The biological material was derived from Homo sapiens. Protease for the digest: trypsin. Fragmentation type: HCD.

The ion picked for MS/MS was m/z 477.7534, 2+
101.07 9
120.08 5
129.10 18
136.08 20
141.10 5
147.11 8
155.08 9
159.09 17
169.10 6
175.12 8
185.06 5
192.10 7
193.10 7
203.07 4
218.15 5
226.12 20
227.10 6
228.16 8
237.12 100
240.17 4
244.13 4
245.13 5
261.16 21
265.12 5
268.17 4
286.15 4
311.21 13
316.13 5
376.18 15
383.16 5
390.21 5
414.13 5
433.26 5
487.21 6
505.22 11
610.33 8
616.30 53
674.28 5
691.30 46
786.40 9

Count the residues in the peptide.
Residues: 10.

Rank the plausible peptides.
APGIPEAGSR - 99%

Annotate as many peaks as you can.
616.30 y6, 226.12 b3, 786.40 y8, 175.12 y1, 169.10 b2, 141.10 a2, 245.13 y2-NH3, 390.21 y4, 268.17 PGI internal

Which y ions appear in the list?
y1, y4, y6 and y8.

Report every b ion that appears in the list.
b2 and b3.